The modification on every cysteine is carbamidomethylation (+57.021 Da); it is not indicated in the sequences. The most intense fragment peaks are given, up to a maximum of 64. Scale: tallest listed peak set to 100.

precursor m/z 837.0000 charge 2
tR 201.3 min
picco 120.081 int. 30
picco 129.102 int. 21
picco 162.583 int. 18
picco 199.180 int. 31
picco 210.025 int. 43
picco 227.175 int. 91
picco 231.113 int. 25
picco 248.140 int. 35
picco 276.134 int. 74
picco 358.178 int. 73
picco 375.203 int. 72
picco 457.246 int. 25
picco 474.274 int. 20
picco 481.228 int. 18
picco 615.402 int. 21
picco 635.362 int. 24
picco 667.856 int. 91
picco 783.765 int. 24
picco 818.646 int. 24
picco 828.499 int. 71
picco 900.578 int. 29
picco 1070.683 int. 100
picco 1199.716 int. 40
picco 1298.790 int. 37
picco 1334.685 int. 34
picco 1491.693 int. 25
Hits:
- QFVVEGLTALEILLK (confidence 90%)
Modifications: none
Formula: C79H133N17O22
Monoisotopic mass: 1671.9811 Da
Share of listed intensity explained: 64%
From protein: Probable maleylacetoacetate isomerase (gst-42, Q18938)
Measured neutral mass: 1671.985 Da
Order taken from the database: Q1-F2, G6-L7, T8-L10, E11-K15
Interpreted peaks:
120.081	immonium F
129.102	y1-H2O
199.180	internal IL-CO
227.175	internal IL
248.140	a2
276.134	b2
358.178	b3-NH3
375.203	b3
457.246	b4-NH3
474.274	b4
615.402	y5
900.578	y8
1070.683	y10
1199.716	y11
1298.790	y12

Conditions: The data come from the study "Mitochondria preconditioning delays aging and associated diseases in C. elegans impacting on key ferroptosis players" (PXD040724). Sample species: Caenorhabditis elegans. Recorded for this sample: material: whole worms; extract: tryptic digest of worm lysate. The enzyme used for digestion was trypsin. The mass spectrometer was Q Exactive.